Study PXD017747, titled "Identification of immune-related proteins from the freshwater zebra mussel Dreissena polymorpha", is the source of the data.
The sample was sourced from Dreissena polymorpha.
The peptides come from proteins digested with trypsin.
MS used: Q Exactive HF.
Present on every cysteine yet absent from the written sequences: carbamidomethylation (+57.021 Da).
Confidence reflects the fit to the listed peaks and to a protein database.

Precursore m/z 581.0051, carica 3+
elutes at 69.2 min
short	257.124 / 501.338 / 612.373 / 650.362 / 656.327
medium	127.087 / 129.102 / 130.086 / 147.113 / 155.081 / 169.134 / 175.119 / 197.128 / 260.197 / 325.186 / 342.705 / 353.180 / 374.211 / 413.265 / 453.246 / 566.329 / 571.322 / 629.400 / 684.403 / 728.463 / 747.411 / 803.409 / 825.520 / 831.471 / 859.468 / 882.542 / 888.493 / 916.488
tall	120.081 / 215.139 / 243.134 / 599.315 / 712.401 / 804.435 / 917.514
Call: IAREEIFGPVQQIIK - 0.99
PTMs: none
Chemical formula: C80H133N21O22
Monoisotopic mass: 1739.9934 Da
Mass error: +0.0 ppm
Cleavages seen: 9 of 14
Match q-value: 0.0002
Order taken from the database: I1-E5, Q12-I13
Matched peaks:
ion	m/z
imm F	120.081
b(5)	599.315
int. EI-CO	215.139
int. EI	243.134
b(6)	712.401
b(8)	916.488
int. PV-CO	169.134
y(5)	629.400
y(8)	882.542
y(7)	825.520
a(5)	571.322
a(7)	831.471
y(1)	147.113
b(4)-NH3	453.246
y(6)	728.463
b(7)	859.468
int. PVQ	325.186
y(7)^2	413.265
int. GP	155.081
a(6)	684.403
int. PVQQI	566.329
y(2)	260.197
y(1)-NH3	130.086
int. PV	197.128
a(8)	888.493
int. GP-CO	127.087
y(1)-H2O	129.102
y(5)-NH3	612.373
int. QQ	257.124
y(4)	501.338